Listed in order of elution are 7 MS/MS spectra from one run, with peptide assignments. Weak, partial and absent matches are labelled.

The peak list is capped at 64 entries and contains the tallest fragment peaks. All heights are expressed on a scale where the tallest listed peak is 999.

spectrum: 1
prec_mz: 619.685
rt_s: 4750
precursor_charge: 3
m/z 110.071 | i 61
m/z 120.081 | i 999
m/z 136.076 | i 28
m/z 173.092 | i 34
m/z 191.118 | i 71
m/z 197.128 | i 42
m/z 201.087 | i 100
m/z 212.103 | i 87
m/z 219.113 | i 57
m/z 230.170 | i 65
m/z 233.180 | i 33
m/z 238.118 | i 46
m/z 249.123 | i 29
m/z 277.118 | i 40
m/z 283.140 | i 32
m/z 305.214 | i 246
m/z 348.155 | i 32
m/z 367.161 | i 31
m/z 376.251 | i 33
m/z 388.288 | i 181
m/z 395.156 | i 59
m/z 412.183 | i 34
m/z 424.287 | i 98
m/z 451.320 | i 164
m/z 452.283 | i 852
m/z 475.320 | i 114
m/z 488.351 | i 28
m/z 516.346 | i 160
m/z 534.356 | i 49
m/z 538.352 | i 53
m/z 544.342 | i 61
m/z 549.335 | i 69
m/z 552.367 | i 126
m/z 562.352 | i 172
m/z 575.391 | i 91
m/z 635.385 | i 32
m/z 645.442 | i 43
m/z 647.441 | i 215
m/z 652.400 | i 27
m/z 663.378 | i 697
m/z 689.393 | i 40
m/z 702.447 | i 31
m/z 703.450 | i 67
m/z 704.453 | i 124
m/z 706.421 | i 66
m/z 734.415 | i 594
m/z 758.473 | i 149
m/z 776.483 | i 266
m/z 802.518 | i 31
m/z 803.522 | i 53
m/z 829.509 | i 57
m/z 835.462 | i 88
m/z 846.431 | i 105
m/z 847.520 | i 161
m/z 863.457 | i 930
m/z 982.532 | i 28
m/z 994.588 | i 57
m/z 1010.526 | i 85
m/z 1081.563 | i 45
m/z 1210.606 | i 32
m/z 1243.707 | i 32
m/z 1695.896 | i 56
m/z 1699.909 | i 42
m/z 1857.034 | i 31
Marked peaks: imm(F) 120.081 | AE-CO internal 173.092 | FA-CO internal 191.118 | IT(-h2o) internal 197.128 | AE internal 201.087 | PN internal 212.103 | FA internal 219.113 | EF-CO internal 249.123 | EF internal 277.118 | PNA internal 283.140 | intact tag 305.214 | AEF internal 348.155 | PNAE internal 412.183 | a1 424.287 | y1 451.320 | b1 452.283 | y2-H2O 516.346 | y2 534.356 | b2 549.335 | a3 635.385 | y3 647.441 | b3 663.378 | a4 706.421 | b4 734.415 | y4-H2O 758.473 | y4 776.483 | y5-H2O 829.509 | a5 835.462 | b5-NH3 846.431 | y5 847.520 | b5 863.457 | a6 982.532 | y6 994.588 | b6 1010.526 | b7 1081.563 | b8 1210.606 | prec 1857.034
Best match: (tmtpro)-FPNAEFAEIT(-h2o)K(tmtpro) (prob. 0.75); or something else (prob. 0.25)

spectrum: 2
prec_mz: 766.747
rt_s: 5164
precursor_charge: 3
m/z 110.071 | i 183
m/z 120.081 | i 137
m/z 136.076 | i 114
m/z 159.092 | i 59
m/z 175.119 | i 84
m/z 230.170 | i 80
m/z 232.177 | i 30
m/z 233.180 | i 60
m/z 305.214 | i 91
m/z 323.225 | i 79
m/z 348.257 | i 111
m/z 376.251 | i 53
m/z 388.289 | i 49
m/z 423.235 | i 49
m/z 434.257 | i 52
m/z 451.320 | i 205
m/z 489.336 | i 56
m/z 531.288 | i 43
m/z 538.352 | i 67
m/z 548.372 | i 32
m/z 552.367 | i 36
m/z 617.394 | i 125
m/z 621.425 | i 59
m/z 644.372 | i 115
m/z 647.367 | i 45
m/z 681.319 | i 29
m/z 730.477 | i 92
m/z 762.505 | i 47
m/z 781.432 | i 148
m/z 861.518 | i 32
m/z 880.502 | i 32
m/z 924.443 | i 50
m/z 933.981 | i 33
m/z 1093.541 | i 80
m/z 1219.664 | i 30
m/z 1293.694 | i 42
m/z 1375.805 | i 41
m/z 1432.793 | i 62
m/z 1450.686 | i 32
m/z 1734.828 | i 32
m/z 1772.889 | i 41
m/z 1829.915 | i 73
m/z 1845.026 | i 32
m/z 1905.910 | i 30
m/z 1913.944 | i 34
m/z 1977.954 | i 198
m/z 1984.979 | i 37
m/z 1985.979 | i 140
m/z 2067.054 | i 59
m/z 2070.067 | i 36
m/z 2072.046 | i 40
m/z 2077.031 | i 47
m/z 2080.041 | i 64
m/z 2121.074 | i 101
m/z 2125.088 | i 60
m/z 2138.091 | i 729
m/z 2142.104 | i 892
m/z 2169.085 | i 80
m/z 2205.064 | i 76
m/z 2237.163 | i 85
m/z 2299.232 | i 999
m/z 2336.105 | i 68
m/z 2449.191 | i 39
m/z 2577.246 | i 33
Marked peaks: imm(Y) 136.076 | intact tag 305.214 | b1 434.257 | y1 451.320 | y3 621.425 | b3 681.319 | b10 1450.686 | b13 1734.828 | b14-H2O 1829.915
Best match: (tmtpro)-ESC(cam)LEAYTGIVQGLK(tmtpro) plus a sodium ion in place of a proton (+21.982 Da), site not determined (prob. 0.30); or something else (prob. 0.70)

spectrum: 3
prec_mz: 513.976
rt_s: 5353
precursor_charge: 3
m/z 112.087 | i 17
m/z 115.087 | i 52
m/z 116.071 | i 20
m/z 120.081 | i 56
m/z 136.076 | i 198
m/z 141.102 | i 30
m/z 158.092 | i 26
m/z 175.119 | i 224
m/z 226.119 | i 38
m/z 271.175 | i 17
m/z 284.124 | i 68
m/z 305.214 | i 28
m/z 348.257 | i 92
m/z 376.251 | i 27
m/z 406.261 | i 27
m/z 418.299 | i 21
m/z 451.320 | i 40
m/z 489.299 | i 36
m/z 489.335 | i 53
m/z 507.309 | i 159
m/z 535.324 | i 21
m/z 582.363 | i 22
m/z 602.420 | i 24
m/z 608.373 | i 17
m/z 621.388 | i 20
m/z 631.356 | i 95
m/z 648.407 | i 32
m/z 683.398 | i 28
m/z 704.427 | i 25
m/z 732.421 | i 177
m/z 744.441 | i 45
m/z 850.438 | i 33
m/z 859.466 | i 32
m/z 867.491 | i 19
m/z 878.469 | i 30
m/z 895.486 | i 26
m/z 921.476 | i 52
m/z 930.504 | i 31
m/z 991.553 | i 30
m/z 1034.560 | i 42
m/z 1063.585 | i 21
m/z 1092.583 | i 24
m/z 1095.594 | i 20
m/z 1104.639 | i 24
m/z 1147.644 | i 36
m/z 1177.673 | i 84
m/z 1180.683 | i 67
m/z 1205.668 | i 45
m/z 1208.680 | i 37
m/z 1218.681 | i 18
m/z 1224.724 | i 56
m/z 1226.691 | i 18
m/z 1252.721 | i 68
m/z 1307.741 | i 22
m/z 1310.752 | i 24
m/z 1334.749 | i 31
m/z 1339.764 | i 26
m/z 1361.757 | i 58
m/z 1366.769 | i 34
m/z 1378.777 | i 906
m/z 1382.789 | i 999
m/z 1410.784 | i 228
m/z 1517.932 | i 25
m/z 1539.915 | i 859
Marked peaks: no assignments
Best match: unassigned

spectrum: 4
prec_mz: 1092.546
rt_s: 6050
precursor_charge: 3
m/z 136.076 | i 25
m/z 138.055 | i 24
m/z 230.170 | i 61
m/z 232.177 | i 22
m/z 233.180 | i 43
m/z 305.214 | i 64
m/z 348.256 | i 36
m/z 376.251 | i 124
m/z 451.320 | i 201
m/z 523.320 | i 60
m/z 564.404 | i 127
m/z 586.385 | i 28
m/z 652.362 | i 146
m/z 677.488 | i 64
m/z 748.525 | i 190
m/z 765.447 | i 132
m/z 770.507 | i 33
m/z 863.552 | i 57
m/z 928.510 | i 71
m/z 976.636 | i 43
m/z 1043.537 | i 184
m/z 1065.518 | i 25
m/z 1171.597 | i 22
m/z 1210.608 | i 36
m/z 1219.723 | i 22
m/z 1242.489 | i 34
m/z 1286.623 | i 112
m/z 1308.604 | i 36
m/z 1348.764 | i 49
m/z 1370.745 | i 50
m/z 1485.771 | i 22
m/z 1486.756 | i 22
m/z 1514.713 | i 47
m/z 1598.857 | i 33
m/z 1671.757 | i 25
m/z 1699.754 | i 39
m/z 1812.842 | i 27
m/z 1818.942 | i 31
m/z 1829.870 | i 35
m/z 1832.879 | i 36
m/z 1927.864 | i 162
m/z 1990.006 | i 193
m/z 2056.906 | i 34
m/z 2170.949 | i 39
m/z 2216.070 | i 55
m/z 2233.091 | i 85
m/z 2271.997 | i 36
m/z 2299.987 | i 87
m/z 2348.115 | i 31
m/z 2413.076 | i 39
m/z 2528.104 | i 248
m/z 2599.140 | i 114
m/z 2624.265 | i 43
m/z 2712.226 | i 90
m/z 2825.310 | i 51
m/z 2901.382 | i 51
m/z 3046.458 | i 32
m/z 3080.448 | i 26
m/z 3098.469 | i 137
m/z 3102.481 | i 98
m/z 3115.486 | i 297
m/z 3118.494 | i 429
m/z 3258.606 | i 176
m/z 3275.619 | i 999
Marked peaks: imm(Y) 136.076 | intact tag 305.214 | a1 348.256 | b1 376.251 | y1 451.320 | b2 523.320 | y2 564.404 | b3 652.362 | y3 677.488 | y4 748.525 | b4 765.447 | y5 863.552 | b5 928.510 | y6 976.636 | b6 1043.537 | b7 1171.597 | y8 1219.723 | b8 1286.623 | y9 1348.764 | y10 1485.771 | b11 1514.713 | y11 1598.857 | y13 1818.942 | b14 1927.864 | y15 1990.006 | b15 2056.906 | b16 2170.949 | y17-NH3 2216.070 | y17 2233.091 | a17 2271.997 | b17 2299.987 | y18 2348.115 | b18 2413.076 | b19 2528.104 | b20 2599.140 | y20 2624.265 | b21 2712.226 | b22 2825.310 | prec 3275.619
Best match: (tmtpro)-AFELYDQDGNGYIDENELDALLK(tmtpro) with a sodium ion in place of a proton (+21.982 Da) (unlocalised) (prob. 0.90)
Protein's organism: Rattus norvegicus

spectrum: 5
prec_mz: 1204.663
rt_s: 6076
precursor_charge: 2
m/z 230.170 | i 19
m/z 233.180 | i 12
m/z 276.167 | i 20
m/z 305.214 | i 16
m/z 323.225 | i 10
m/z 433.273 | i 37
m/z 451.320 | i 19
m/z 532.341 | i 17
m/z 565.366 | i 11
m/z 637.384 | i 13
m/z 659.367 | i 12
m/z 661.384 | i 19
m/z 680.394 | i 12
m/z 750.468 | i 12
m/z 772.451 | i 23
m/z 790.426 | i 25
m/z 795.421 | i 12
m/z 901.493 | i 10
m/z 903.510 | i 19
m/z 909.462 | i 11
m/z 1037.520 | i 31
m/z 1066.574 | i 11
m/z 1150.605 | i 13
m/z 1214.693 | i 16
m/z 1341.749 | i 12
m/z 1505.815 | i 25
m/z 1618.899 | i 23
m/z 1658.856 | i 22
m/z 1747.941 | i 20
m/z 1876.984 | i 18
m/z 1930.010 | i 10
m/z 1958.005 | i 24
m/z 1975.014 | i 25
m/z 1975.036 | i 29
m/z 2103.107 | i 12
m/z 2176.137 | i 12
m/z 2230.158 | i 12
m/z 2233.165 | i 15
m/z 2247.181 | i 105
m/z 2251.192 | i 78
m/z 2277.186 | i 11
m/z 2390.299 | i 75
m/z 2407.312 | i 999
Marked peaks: intact tag 305.214 | b1 433.273 | y1 451.320 | b2 532.341 | y3 637.384 | b3 661.384 | y4 750.468 | b4 790.426 | y5 901.493 | b5 903.510 | b6 1066.574 | y8 1214.693 | y10 1505.815 | y11 1618.899 | b11 1658.856 | y12 1747.941 | y13 1876.984 | a14 1930.010 | b14 1958.005
Best match: (tmtpro)-QVEELYQSLLELGEK(tmtpro), carrying a sodium ion in place of a proton (+21.982 Da) at an undetermined site (prob. 0.90)

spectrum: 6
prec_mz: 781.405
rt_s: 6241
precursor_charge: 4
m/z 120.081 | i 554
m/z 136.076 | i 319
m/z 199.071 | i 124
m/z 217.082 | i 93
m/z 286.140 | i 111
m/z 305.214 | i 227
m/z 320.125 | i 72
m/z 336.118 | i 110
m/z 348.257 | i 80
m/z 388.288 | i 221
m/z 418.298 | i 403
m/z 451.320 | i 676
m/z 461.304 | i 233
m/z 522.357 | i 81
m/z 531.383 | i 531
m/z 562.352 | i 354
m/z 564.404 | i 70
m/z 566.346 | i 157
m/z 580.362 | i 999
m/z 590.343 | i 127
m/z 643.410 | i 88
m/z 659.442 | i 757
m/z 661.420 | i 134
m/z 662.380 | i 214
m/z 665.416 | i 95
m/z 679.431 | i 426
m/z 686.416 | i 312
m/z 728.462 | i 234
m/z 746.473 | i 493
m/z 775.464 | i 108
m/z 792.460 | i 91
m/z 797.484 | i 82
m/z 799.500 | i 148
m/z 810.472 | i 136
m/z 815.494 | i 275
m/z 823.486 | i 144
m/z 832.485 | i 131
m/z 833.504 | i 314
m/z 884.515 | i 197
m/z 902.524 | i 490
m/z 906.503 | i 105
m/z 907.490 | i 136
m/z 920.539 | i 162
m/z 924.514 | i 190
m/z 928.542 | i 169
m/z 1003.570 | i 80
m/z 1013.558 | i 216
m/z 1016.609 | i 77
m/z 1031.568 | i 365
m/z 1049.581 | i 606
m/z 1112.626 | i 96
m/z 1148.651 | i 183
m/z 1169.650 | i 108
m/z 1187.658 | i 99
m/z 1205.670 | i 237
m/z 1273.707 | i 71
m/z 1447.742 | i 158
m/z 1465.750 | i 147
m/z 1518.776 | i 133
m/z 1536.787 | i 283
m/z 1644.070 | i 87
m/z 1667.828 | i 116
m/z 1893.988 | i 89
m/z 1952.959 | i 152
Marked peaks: imm(F) 120.081 | imm(Y) 136.076 | SE-H2O internal 199.071 | SE internal 217.082 | EVG internal 286.140 | intact tag 305.214 | GDF internal 320.125 | b1 418.298 | y1 451.320 | b2 531.383 | y2-H2O 562.352 | y2 580.362 | b3 659.442 | y3-H2O 661.420 | y3 679.431 | b4-H2O 728.462 | b4 746.473 | y4-H2O 792.460 | y4 810.472 | b5-H2O 815.494 | b5 833.504 | b6-H2O 902.524 | y5-H2O 906.503 | y5-NH3 907.490 | b6 920.539 | y5 924.514 | b7-H2O 1031.568 | b7 1049.581 | b8 1148.651 | b9-H2O 1187.658 | b9 1205.670 | b11-H2O 1447.742 | b11 1465.750 | b12-H2O 1518.776 | b12 1536.787 | b13 1667.828 | b16 1952.959
Best match: (tmtpro)-ILQSSSEVGYD(-h2o)AMLGDFVNMVEK(tmtpro) (prob. 0.50); or (tmtpro)-ILQSSS(-h2o)EVGYDAMLGDFVNMVEK(tmtpro) (prob. 0.15); or (tmtpro)-ILQSS(-h2o)SEVGYDAMLGDFVNMVEK(tmtpro) (prob. 0.10); or (tmtpro)-ILQSSSE(-h2o)VGYDAMLGDFVNMVEK(tmtpro) (prob. 0.10); or something else (prob. 0.15)

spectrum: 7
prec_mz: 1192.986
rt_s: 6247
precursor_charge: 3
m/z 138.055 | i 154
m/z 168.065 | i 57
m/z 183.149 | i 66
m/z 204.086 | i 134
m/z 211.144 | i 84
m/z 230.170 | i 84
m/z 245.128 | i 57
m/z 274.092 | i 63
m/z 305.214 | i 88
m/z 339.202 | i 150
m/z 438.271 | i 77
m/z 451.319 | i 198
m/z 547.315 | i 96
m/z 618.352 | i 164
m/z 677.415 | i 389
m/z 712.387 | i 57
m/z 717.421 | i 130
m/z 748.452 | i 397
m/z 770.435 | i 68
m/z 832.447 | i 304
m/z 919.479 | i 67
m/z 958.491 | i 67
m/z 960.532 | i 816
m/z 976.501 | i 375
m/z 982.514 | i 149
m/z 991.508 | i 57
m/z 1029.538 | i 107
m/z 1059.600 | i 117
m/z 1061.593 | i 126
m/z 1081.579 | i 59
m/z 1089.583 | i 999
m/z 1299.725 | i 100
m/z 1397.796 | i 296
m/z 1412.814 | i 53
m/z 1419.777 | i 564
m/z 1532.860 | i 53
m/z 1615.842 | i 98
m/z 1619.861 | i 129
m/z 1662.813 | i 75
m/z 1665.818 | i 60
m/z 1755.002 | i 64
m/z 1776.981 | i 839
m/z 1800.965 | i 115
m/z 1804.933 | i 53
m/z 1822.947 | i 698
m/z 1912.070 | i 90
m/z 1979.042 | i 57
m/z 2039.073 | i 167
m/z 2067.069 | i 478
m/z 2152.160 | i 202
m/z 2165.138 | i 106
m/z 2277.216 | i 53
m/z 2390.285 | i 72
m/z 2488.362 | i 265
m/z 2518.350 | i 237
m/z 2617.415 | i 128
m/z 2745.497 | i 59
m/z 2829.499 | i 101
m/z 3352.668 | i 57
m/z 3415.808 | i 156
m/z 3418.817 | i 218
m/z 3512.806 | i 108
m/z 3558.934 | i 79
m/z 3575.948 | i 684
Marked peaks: IP-CO internal 183.149 | IP internal 211.144 | PF internal 245.128 | intact tag 305.214 | PLQ internal 339.202 | PLQV internal 438.271 | y1 451.319 | b3 547.315 | b4 618.352 | y3 677.415 | b5 717.421 | y4 748.452 | b6 832.447 | b7 919.479 | b8-H2O 958.491 | y6 960.532 | b8 976.501 | y7 1059.600 | a9 1061.593 | b9 1089.583 | b11 1299.725 | y10 1397.796 | b12 1412.814 | y13 1755.002 | b16-H2O 1804.933 | b16 1822.947 | y15 1979.042 | a18 2039.073 | b18 2067.069 | y17 2165.138 | b20 2277.216 | b21 2390.285 | y20 2488.362 | b22 2518.350 | b23 2617.415 | y23 2745.497 | b25 2829.499
Best match: (tmtpro)-GGQAVDSGIPLLSVSDPFIPLQVPDAPEK(tmtpro) + a sodium ion in place of a proton (+21.982 Da) (site open) (prob. 0.90)
Protein's organism: Rattus norvegicus

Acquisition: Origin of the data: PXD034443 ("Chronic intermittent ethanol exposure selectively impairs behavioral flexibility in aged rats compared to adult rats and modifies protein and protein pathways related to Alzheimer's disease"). Origin (species): Rattus norvegicus. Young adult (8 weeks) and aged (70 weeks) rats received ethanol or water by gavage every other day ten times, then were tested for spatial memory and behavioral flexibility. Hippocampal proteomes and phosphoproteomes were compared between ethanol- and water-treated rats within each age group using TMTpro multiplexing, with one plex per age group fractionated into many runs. Experimental condition: material: hippocampus; time: aged (70 weeks old at start); tmt mix: ethanol gavage and water gavage rats; fraction: 17. The proteins had been digested by trypsin. Instrument = Q Exactive HF.